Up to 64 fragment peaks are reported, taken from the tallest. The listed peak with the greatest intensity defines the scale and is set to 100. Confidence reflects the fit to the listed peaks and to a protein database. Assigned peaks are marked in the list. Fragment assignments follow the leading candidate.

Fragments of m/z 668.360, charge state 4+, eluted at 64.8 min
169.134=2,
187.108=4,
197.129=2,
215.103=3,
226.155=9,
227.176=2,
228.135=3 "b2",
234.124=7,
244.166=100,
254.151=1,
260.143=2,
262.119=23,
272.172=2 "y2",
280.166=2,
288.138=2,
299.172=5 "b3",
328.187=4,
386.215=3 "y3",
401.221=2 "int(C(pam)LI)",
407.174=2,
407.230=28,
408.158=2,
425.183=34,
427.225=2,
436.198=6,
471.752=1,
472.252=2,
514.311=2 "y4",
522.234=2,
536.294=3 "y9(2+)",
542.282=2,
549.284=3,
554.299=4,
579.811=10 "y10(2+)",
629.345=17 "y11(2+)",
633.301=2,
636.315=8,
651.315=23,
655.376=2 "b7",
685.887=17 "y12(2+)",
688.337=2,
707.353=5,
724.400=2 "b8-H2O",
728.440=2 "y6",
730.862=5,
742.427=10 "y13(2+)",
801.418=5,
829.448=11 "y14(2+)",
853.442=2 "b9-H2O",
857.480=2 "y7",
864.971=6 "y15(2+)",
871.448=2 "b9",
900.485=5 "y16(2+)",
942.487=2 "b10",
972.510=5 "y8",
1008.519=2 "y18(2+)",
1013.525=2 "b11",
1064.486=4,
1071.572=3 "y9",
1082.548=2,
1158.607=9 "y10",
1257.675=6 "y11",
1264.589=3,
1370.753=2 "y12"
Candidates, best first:
* INALTAASEAAC(pam)LIVSVDETIKNPR	90%
Modifications: propionamide on C12; Molecular formula: C114H196N32O39S; Share of listed intensity explained: 31%; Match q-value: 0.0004; Protein match: T-complex protein 1 subunit eta (CCT7, Q99832); Observed mass: 2669.411 Da

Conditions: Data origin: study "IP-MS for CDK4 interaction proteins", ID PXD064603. Sample species: Homo sapiens. Sample details: strain: HEK-293T; material: cells; genotype: Flag empty vector; treatment: anti-Flag immunoprecipitation; time: 48 h after transfection; extract: Flag M2-agarose pull-down, SDS-PAGE. Protease used: trypsin. Acquisition: HCD on Orbitrap Fusion Lumos.